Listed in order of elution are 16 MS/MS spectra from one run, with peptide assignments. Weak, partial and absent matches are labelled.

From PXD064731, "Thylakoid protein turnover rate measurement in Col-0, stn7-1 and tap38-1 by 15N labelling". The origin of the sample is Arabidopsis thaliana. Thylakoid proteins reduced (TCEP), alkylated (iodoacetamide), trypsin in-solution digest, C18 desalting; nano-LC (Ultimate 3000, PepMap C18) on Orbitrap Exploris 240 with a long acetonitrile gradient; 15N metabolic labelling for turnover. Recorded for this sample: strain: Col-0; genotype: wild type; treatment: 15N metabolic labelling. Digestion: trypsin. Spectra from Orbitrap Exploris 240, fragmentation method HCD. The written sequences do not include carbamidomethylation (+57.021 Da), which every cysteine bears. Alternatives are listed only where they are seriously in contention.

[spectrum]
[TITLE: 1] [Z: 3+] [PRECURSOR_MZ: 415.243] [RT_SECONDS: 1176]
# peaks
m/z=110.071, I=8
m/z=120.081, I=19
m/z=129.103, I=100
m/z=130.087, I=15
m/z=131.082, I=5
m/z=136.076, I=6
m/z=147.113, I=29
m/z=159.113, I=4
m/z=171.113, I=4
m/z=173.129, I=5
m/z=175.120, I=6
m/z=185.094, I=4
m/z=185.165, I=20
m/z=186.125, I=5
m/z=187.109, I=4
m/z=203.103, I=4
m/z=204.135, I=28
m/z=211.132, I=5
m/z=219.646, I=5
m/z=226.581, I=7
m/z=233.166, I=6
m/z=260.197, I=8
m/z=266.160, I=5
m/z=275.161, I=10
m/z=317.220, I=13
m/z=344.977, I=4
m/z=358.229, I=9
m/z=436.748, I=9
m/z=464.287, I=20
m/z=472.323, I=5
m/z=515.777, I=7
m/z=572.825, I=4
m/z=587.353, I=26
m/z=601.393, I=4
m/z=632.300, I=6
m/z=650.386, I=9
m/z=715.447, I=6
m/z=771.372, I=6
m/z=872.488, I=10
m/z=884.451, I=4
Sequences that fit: {"KHTVQSVFLGK": "almost certain, 99%"}
Explained peaks: 147.113 y1 | 204.135 y2 | 317.220 y3 | 159.113 y3^2 | 464.287 y4 | 650.386 y6 | 266.160 b2 | 129.103 y1-H2O | 130.087 y1-NH3 | 186.125 y2-H2O | 187.109 y2-NH3 | 110.071 imm H | 120.081 imm F

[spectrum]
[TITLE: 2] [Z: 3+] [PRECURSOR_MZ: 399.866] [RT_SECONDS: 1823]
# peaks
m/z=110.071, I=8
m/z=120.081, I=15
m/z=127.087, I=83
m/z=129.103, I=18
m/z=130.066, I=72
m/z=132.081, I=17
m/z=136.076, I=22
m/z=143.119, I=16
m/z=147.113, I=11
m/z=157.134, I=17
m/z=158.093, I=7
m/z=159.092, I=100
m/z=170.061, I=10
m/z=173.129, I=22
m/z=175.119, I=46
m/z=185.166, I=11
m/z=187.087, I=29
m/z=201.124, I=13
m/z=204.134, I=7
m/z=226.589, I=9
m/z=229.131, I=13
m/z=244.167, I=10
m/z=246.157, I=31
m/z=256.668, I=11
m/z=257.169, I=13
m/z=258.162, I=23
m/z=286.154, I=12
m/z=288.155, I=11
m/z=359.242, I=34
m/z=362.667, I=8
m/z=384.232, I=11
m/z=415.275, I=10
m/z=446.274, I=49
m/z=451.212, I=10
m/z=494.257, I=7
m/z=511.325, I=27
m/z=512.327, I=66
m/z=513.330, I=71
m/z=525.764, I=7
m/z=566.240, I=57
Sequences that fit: {"RMYDWSLAR": "almost certain, 99%"}
Explained peaks: 175.119 y1 | 246.157 y2 | 359.242 y3 | 446.274 y4 | 451.212 b3 | 566.240 b4 | 158.093 y1-NH3 | 229.131 y2-NH3 | 136.076 imm Y | 159.092 imm W

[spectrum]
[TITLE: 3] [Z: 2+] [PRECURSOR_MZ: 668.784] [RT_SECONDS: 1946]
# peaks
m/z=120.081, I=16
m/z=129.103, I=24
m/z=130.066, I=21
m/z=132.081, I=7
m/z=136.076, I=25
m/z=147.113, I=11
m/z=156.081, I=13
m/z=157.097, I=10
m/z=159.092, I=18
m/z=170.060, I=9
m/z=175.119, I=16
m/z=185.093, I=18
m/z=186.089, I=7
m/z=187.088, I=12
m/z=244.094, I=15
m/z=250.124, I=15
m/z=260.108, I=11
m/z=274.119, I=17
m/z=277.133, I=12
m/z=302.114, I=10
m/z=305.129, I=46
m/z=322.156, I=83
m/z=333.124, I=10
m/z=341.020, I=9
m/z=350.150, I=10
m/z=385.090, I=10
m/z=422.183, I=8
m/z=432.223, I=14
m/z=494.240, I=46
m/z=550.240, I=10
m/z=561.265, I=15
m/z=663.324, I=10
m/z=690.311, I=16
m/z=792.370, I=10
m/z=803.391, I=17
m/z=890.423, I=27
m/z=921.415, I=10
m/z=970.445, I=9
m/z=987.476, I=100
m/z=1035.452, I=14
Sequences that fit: {"DWNEELQSCR": "almost certain, 98%"}
Explained peaks: 175.119 y1 | 422.183 y3 | 550.240 y4 | 663.324 y5 | 792.370 y6 | 921.415 y7 | 1035.452 y8 | 302.114 b2 | 274.119 a2 | 159.092 imm W
Looks chimeric with: WYPSIEEGNNK [z=2] - 147.113 y1 | 350.150 b2 | 432.223 y4 | 561.265 y5 | 690.311 y6 | 803.391 y7 | 890.423 y8 | 987.476 y9

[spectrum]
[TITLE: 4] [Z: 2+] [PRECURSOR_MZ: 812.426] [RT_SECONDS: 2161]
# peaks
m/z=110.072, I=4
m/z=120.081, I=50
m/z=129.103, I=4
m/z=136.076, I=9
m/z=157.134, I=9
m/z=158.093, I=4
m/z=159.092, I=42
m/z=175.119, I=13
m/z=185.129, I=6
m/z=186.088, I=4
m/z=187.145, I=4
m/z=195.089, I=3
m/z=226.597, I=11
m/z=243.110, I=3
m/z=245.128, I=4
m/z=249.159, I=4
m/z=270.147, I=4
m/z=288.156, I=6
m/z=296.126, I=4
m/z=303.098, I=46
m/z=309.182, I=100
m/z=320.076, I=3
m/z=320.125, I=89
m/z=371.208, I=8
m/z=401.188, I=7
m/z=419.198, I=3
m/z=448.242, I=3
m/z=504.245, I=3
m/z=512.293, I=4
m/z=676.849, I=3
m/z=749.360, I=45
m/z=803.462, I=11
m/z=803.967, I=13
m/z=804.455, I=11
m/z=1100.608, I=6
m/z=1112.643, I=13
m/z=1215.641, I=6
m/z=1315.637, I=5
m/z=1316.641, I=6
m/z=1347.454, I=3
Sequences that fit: {"TLGHDASENILQAVR": "highly likely, 90%"}
Explained peaks: 175.119 y1 | 1100.608 y10 | 1215.641 y11 | 676.849 y12^2 | 158.093 y1-NH3 | 187.145 a2 | 110.072 imm H

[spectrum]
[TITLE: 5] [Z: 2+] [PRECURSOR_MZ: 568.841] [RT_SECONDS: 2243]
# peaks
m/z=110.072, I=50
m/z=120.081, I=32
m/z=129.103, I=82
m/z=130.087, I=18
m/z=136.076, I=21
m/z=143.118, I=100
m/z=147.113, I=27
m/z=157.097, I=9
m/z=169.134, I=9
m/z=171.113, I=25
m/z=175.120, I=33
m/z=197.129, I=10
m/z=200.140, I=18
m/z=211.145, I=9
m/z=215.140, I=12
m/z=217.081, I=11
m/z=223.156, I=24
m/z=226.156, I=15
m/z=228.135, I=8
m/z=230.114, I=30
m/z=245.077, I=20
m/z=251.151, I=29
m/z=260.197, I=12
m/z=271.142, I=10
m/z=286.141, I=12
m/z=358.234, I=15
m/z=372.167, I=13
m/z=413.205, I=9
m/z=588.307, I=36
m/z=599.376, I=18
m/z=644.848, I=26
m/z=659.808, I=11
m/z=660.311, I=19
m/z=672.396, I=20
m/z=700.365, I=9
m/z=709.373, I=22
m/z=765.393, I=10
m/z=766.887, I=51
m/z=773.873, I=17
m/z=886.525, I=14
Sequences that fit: {"HLTIPTVDLK": "highly likely, 90%"}
Explained peaks: 147.113 y1 | 260.197 y2 | 672.396 y6 | 886.525 y8 | 251.151 b2 | 129.103 y1-H2O | 130.087 y1-NH3 | 223.156 a2 | 413.205 internal PTVD | 110.072 imm H

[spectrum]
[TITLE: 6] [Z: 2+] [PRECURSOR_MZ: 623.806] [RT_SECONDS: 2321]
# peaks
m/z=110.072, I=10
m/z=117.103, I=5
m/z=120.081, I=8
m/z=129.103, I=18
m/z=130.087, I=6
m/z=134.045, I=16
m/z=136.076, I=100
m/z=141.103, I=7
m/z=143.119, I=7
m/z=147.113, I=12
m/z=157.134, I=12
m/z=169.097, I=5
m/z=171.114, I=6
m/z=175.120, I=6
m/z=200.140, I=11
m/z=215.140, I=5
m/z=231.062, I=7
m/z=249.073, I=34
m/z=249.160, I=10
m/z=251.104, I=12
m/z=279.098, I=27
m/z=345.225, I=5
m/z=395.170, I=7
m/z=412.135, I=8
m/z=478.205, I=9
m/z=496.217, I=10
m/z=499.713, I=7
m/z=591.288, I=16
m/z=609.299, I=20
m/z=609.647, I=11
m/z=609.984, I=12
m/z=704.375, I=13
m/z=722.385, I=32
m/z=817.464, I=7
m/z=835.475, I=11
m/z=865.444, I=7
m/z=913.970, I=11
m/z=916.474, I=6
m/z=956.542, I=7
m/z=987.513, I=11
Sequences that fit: {"VCAELDVDGLR": "highly likely, 90%"}
Explained peaks: 175.120 y1 | 345.225 y3 | 916.474 y8 | 987.513 y9

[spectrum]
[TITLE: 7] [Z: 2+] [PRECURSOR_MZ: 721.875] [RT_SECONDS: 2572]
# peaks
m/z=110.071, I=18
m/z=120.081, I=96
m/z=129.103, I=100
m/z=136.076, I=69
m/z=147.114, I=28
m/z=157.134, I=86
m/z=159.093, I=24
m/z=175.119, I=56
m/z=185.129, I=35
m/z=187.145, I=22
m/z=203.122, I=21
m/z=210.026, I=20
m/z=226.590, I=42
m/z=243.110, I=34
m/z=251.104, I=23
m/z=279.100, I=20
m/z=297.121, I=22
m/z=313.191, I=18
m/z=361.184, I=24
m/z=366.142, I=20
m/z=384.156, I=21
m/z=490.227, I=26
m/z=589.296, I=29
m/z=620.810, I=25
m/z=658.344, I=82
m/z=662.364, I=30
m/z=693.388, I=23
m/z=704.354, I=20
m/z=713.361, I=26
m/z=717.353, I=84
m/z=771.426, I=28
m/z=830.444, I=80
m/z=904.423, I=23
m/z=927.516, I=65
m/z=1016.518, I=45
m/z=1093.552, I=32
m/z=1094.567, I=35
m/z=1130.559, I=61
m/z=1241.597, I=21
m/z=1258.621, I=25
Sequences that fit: {"AIQNWIQVEGER": "almost certain, 99%"}
Explained peaks: 175.119 y1 | 361.184 y3 | 490.227 y4 | 589.296 y5 | 717.353 y6 | 830.444 y7 | 1016.518 y8 | 1130.559 y9 | 1258.621 y10 | 185.129 b2 | 313.191 b3 | 1241.597 y10-NH3 | 620.810 y10-H2O^2 | 157.134 a2 | 713.361 precursor-NH3^2 | 243.110 internal QN | 159.093 imm W

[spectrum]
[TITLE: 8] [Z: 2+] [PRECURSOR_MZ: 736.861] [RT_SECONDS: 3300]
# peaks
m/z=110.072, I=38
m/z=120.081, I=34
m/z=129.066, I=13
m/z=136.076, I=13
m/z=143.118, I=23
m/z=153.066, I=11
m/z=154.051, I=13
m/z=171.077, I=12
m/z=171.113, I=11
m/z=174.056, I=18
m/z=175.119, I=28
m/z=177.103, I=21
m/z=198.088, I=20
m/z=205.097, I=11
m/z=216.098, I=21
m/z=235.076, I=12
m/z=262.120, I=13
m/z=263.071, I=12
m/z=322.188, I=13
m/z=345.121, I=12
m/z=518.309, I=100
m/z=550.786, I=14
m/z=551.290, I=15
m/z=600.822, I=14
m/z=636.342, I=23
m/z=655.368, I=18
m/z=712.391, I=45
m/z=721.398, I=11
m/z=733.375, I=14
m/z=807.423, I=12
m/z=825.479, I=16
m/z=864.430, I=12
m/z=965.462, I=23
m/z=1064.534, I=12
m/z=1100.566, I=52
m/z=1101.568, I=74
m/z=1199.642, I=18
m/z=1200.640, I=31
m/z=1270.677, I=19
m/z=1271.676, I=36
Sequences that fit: {"GFGFVTMGSIEEAK": "highly likely, 90%"}
Explained peaks: 733.375 y7 | 965.462 y9 | 1064.534 y10 | 205.097 b2 | 262.120 b3 | 177.103 a2 | 120.081 imm F

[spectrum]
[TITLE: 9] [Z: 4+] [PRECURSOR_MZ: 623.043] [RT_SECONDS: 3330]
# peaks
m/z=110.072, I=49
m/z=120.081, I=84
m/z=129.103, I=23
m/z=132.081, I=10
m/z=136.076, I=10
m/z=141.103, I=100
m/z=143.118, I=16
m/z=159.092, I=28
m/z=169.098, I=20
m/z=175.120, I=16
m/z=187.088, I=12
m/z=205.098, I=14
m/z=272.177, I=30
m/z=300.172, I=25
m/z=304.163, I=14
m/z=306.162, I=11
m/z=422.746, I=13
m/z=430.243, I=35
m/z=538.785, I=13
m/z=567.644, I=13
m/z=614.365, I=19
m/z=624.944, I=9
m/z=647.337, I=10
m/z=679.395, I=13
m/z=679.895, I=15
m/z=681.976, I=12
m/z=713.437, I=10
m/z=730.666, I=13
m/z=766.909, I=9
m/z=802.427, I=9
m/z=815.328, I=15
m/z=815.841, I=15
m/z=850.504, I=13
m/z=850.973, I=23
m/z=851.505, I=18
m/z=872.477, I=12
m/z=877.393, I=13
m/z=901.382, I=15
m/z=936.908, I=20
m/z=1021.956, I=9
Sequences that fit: {"IWFGIATAHDFESHDDITEER": "highly likely, 90%"}
Explained peaks: 175.120 y1 | 304.163 y2 | 647.337 y5 | 877.393 y7 | 901.382 y15^2 | 936.908 y16^2 | 624.944 y16^3 | 1021.956 y18^2 | 730.666 y19^3 | 300.172 b2 | 272.177 a2 | 205.098 internal FG | 110.072 imm H | 120.081 imm F | 159.092 imm W

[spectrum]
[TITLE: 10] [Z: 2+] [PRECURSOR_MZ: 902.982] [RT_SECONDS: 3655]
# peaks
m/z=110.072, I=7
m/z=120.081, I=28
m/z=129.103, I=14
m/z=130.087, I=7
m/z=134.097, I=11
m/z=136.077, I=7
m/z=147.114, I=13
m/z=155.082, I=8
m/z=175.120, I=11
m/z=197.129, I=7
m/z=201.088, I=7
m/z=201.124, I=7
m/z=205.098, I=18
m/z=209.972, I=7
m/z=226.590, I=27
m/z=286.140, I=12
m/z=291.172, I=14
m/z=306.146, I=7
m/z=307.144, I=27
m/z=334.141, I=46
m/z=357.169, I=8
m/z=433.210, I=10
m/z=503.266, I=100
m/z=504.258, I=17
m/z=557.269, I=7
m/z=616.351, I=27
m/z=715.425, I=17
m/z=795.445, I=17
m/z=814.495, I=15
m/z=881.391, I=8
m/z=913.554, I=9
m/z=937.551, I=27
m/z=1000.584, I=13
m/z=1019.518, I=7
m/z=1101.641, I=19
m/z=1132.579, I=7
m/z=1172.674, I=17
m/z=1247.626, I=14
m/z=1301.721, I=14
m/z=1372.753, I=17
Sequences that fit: {"FGEVAEATSVVVLPVCK": "almost certain, 99%"}
Explained peaks: 147.114 y1 | 307.144 y2 | 503.266 y4 | 616.351 y5 | 715.425 y6 | 814.495 y7 | 913.554 y8 | 1000.584 y9 | 1101.641 y10 | 1172.674 y11 | 1301.721 y12 | 1372.753 y13 | 205.098 b2 | 334.141 b3 | 433.210 b4 | 129.103 y1-H2O | 130.087 y1-NH3 | 306.146 a3 | 197.129 internal PV | 201.088 internal AE | 286.140 internal GEV | 120.081 imm F

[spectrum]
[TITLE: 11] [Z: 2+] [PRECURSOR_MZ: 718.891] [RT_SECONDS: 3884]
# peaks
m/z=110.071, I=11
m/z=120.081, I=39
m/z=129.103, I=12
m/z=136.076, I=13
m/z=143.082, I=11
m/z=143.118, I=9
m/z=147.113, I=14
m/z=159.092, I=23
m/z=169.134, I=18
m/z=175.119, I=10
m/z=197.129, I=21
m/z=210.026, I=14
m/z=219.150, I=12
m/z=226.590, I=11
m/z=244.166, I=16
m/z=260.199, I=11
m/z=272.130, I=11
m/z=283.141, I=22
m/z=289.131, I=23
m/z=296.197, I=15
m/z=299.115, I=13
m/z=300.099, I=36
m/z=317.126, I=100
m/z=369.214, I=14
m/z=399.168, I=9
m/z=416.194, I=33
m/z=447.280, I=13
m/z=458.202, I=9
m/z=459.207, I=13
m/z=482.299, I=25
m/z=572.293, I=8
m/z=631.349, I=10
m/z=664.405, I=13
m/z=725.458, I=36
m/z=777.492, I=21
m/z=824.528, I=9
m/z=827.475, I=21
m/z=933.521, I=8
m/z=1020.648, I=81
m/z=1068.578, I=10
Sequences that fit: {"WAFVQLPYSAVR": "about even, 60%", "KCKSVLSSASELK": "less likely, 15%"}
Explained peaks for the first candidate: 175.119 y1 | 933.521 y8 | 120.081 imm F | 136.076 imm Y | 159.092 imm W

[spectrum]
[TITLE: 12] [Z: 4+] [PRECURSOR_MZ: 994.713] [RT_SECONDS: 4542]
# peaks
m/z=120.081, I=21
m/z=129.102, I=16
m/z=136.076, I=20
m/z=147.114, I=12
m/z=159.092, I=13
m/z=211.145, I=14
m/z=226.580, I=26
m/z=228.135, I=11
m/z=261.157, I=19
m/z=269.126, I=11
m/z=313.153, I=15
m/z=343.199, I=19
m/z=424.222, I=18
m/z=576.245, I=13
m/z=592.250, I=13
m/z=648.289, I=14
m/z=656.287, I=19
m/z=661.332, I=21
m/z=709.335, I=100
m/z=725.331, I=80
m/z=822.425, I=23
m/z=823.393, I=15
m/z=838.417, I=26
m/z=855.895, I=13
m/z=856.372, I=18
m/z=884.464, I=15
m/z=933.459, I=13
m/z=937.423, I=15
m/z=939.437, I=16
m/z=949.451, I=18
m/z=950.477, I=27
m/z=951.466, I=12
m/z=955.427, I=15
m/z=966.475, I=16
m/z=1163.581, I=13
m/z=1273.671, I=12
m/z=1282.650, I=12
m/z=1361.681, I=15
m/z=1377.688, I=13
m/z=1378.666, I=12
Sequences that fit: {"M[Oxidation]GGTTQYTVNNQMVNATLMNIADNPTNVQLPGM[Oxidation]YNK": "less likely, 20%", "M[Oxidation]GGTTQYTVNNQMVNATLM[Oxidation]NIADNPTNVQLPGMYNK": "less likely, 20%", "MGGTTQYTVNNQMVNATLM[Oxidation]NIADNPTNVQLPGM[Oxidation]YNK": "less likely, 20%", "M[Oxidation]GGTTQYTVNNQM[Oxidation]VNATLMNIADNPTNVQLPGMYNK": "less likely, 15%"}
Explained peaks for the first candidate: 147.114 y1 | 261.157 y2 | 424.222 y3 | 725.331 y6 | 838.417 y7 | 966.475 y8 | 1377.688 y12 | 955.427 b9 | 129.102 y1-H2O | 661.332 y6-CH4SO | 949.451 y8-NH3 | 937.423 b9-H2O | 313.153 internal NPT | 136.076 imm Y

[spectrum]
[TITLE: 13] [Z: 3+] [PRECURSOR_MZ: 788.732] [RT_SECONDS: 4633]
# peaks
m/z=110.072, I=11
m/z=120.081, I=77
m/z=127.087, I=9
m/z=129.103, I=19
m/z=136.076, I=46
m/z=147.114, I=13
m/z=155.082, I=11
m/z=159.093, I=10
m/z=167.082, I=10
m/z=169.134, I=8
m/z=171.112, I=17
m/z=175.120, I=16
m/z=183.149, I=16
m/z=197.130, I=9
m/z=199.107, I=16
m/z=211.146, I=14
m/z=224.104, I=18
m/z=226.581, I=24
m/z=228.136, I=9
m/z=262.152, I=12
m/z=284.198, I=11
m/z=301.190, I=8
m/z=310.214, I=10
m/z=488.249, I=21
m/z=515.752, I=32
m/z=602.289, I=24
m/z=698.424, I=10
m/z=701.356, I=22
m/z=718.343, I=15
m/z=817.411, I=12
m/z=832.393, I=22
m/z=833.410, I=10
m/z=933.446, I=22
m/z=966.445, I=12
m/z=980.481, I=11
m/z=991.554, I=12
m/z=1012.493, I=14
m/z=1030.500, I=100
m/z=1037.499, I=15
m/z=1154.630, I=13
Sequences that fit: {"VGIFDADVYGPSLPTMVNPESR": "almost certain, 99%"}
Explained peaks: 175.120 y1 | 262.152 y2 | 488.249 y4 | 602.289 y5 | 701.356 y6 | 832.393 y7 | 933.446 y8 | 1030.500 y9 | 515.752 y9^2 | 718.343 b7 | 817.411 b8 | 980.481 b9 | 1037.499 b10 | 1012.493 y9-H2O | 129.103 a2 | 127.087 internal GP-CO | 155.082 internal GP | 171.112 internal GI | 183.149 internal LP-CO | 199.107 internal PT | 211.146 internal LP | 120.081 imm F | 136.076 imm Y

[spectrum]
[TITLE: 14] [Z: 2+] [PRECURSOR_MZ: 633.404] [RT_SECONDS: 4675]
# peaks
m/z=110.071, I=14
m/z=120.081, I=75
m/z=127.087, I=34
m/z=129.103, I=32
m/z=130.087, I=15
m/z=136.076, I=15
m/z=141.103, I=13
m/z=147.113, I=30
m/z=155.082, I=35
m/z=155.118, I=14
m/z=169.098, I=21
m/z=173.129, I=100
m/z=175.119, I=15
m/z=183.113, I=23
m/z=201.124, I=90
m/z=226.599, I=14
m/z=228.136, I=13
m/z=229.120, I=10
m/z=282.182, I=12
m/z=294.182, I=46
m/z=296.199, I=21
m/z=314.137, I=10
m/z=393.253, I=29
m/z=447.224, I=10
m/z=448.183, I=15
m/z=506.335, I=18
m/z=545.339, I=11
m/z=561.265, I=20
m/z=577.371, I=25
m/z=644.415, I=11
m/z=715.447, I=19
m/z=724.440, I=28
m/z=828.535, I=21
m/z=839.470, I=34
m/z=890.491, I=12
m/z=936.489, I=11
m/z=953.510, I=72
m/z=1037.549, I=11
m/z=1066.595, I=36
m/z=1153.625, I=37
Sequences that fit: {"GVPAIIGVLASIR": "highly likely, 90%"}
Explained peaks: 175.119 y1 | 715.447 y7 | 828.535 y8 | 129.103 a2
Looks chimeric with: LSLNDFALVFK [z=2] - 147.113 y1 | 201.124 b2 | 294.182 y2 | 506.335 y4 | 577.371 y5 | 724.440 y6 | 839.470 y7 | 953.510 y8 | 1066.595 y9 | 1153.625 y10

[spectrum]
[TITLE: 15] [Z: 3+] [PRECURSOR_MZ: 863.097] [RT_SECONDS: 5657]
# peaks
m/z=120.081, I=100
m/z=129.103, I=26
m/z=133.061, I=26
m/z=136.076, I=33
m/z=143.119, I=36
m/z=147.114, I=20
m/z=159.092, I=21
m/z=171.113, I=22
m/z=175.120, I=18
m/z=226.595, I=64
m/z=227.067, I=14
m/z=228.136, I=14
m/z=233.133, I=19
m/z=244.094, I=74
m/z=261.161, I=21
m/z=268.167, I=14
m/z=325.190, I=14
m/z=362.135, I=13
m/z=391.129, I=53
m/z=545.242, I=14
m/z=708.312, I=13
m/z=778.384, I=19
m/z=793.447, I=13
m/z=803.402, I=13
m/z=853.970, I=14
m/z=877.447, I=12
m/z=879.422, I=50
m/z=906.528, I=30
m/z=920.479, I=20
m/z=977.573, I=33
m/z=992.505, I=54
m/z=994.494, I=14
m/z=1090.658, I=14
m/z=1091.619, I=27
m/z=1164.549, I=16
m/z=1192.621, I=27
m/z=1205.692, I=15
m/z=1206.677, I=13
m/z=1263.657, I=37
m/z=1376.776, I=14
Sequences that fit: {"DQM[Oxidation]IDTYLNTLATVLGSMEEAKK": "highly likely, 90%"}
Explained peaks: 147.114 y1 | 879.422 y8 | 992.505 y9 | 1192.621 y11 | 1263.657 y12 | 244.094 b2 | 391.129 b3 | 129.103 y1-H2O | 227.067 b2-NH3 | 136.076 imm Y

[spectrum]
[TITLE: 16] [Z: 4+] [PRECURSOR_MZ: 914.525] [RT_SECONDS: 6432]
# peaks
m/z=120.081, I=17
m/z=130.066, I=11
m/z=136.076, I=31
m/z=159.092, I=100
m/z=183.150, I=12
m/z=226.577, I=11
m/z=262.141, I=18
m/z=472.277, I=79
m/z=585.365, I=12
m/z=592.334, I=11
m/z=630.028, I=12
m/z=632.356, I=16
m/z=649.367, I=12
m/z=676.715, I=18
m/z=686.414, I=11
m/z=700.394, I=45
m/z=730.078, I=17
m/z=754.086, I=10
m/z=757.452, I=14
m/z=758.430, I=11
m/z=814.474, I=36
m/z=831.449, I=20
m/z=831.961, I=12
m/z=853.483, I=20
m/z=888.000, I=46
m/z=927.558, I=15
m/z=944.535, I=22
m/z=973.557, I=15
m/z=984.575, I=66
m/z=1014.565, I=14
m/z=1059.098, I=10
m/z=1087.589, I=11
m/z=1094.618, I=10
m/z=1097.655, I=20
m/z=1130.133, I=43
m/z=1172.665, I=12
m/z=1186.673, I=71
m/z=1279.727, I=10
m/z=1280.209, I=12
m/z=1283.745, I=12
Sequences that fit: {"FQNPFRRPVATTVFLIGTAAALWLGIGATLPIDK": "highly likely, 90%"}
Explained peaks: 262.141 y2 | 472.277 y4 | 585.365 y5 | 686.414 y6 | 757.452 y7 | 814.474 y8 | 927.558 y9 | 984.575 y10 | 1097.655 y11 | 1283.745 y12 | 831.449 b14^2 | 888.000 b15^2 | 592.334 b15^3 | 944.535 b16^2 | 630.028 b16^3 | 1059.098 b19^2 | 1094.618 b20^2 | 730.078 b20^3 | 1130.133 b21^2 | 1186.673 b22^2 | 1279.727 b23^2 | 853.483 b23^3 | 1014.565 b18-H2O^2 | 120.081 imm F | 159.092 imm W